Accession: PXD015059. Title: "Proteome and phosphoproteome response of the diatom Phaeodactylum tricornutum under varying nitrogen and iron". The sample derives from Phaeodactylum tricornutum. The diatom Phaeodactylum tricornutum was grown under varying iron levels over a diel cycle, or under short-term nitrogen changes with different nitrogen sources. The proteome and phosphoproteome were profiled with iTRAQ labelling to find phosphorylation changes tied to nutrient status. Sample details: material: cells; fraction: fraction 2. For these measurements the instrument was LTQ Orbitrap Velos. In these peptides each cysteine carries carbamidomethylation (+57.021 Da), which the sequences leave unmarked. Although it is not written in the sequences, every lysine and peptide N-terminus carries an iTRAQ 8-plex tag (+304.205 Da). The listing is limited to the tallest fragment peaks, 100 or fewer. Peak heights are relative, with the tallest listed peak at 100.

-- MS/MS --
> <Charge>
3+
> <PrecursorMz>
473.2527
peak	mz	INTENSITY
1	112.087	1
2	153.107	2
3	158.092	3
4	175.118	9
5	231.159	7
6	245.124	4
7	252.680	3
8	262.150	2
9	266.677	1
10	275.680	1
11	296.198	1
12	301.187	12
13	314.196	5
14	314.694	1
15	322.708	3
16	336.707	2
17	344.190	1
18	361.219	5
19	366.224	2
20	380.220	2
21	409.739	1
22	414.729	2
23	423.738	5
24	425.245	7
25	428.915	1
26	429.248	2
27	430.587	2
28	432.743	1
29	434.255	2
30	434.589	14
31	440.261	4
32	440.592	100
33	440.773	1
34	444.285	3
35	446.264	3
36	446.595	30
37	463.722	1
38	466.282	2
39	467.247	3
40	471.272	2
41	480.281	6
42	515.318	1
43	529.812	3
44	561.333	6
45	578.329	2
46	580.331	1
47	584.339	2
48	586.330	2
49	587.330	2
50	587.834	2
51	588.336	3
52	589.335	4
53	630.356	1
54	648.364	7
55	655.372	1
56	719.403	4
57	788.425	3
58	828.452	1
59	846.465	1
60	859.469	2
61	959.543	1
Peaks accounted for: {"immonium R-17": 112.09, "y1-17": 158.09, "y1": 175.12, "b1^2": 231.16, "y2-17": 245.12, "y2": 262.15, "b2^2": 266.68, "b3-98^2": 301.19, "b4-98^2": 336.71, "y3-17": 344.19, "y3": 361.22, "b5-98^2": 380.22, "b6-98^2": 423.74, "precursor-98^3": 440.59, "b6-18^2": 463.72, "precursor-18^3": 467.25, "b7-98^2": 480.28, "b2-17": 515.32, "b8-98^2": 529.81, "y5": 561.33, "y6-18": 630.36, "y6": 648.36, "y7": 719.40, "y8-98": 788.43, "b6-98": 846.47}
Candidate peptides:
* RAS(+79.97)ASSLVSR [99%]
Mods: phosphorylation on S3
Formula: C48[13C]7H101N19[15N]O21P
Monoisotopic mass: 1416.7393 Da
Error: -2.1 ppm
Explained intensity: 62%